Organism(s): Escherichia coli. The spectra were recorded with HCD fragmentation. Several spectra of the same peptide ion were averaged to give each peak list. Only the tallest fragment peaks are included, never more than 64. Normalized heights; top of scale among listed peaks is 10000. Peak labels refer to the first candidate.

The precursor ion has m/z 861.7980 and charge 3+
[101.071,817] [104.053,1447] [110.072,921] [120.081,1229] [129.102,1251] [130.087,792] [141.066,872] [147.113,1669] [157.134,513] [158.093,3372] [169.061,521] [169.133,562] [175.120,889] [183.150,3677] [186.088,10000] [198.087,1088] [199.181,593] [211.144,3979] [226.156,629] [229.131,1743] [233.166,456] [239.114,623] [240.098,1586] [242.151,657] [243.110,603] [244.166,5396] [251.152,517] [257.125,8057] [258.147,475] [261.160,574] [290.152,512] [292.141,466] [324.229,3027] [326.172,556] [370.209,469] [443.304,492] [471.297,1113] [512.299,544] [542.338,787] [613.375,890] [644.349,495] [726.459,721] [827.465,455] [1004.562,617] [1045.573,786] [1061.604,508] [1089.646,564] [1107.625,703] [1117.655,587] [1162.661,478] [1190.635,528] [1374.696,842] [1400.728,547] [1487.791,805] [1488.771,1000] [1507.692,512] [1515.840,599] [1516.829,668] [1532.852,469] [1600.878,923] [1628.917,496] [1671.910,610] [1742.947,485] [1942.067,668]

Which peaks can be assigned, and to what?
imm Q 101.071; imm F 120.081; y1-H2O 129.102; y1-NH3 130.087; y1 147.113; a2 158.093; b2-NH3 169.061; int. LP-CO 183.150; b2 186.088; int. LP 211.144; y2-H2O 226.156; a3 229.131; int. LF-CO 233.166; b3-H2O 239.114; b3-NH3 240.098; int. IQ 242.151; int. QN 243.110; y2 244.166; b3 257.125; int. LF 261.160; int. FAA 290.152; int. PVE 326.172; b4 370.209; y9 2+ 512.299; y7 827.465; y22-H2O 2+ 1190.635; y12 1374.696; y13 1487.791; y13 isotope 1488.771; y14 1600.878; y15 1671.910; y16 1742.947

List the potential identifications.
NAALPNLFAALLAEEPVEIQNVPK, carrying a sodium ion in place of a proton (+21.982 Da) at an undetermined site - 98%

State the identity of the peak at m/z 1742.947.
The annotation at m/z 1742.947 is y16, which stands for the last 16 residues (AALLAEEPVEIQNVPK), charge 1+.